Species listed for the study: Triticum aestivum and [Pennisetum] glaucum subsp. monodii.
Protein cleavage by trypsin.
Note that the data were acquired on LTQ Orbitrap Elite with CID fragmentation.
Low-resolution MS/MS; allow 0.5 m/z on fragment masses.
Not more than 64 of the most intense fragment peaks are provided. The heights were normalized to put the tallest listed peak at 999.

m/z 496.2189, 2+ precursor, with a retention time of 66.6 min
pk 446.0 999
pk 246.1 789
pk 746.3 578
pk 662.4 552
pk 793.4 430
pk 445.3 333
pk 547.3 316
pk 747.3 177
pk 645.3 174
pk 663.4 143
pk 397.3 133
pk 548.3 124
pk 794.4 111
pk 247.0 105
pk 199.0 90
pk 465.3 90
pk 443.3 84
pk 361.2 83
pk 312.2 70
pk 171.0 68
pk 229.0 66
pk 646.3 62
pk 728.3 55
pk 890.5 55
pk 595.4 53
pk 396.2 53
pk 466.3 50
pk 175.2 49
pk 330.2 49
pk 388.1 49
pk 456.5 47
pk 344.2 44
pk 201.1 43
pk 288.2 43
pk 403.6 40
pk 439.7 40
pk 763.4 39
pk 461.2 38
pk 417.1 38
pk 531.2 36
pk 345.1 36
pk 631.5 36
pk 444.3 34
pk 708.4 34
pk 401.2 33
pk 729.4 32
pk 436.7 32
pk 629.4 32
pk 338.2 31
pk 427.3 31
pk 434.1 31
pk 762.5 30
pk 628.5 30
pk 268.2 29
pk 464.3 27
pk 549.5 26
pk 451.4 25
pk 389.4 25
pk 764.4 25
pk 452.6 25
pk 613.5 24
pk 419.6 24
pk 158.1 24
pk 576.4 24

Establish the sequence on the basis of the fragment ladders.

Since the precursor at m/z 496.2189 has charge 2+, its neutral mass is 990.423 Da.

y series, C-terminal end first, starting from the mass of water plus a proton (19.018):
y1 175.2: +156.2 = R
y2 246.1: +70.9 = A
y3 361.2: +115.1 = D
y4 547.3: +186.1 = W
y5 662.4: +115.1 = D
y6 793.4: +131.0 = M
y7 890.5: +97.1 = P
Whole peptide (MH+) minus the last y ion: 100.9 = T

We read the b series from the N-terminus, starting from a proton (1.007):
b2 199.0: +198.0 = a gap (could be P + T, or V + V, in either order)
b3 330.2: +131.2 = M
b4 445.3: +115.1 = D
b5 631.5: +186.2 = W
b6 746.3: +114.8 = D
Remainder from the last b ion to MH+ minus water: 227.1 = a gap (could be A + R, or K/Q + V, or L/I + N, in either order)

The assignment is TPMDWDAR, and calculation gives its mass as 990.423 Da.

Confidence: near certain, 99%
Explained peaks: 175.2 (y1), 199.0 (b2), 246.1 (y2), 312.2 (b3-H2O), 330.2 (b3), 344.2 (y3-NH3), 361.2 (y3), 397.3 (y6++), 427.3 (b4-H2O), 445.3 (b4), 446.0 (y7++), 547.3 (y4), 548.3 (y4 isotope), 631.5 (b5), 645.3 (y5-NH3), 646.3 (y5-NH3 isotope), 662.4 (y5), 663.4 (y5 isotope), 728.3 (b6-H2O), 729.4 (b6-H2O isotope), 746.3 (b6), 747.3 (b6 isotope), 793.4 (y6), 794.4 (y6 isotope), 890.5 (y7)